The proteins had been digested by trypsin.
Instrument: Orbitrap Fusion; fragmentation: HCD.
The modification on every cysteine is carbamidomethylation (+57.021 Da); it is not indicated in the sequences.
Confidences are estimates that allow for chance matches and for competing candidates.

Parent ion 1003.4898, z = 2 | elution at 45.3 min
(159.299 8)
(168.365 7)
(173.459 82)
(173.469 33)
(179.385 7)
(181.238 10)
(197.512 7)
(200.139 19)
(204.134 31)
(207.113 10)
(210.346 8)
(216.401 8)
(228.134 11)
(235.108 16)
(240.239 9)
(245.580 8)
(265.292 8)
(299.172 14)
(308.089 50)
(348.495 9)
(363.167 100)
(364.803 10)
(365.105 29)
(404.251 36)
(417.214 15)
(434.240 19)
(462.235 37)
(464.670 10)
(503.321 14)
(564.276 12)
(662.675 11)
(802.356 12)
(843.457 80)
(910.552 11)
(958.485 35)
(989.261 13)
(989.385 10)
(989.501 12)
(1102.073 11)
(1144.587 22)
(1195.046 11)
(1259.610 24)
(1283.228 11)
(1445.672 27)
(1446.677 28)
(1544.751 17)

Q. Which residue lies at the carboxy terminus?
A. The residue is lysine (K).

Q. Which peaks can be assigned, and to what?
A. 204.134 y2+ +GK, 404.251 y4+ +SI, 503.321 y5+ +V, 843.457 y8+ +PNE, 958.485 y9+ +D, 1144.587 y11+ +SV, 1259.610 y12+ +D, 1445.672 y14+ +DA, 1544.751 y15+ +V, 235.108 b2+ +YA, 363.167 b3+ +Q, 462.235 b4+ +V, 207.113 a2+, 434.240 a4+, 200.139 QV-CO internal, 228.134 QV internal, 299.172 AQV internal, 1446.677 y14+ isotope

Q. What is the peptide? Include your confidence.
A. YAQVVDADSVDPNEVSIGK
How sure: near certain, 99%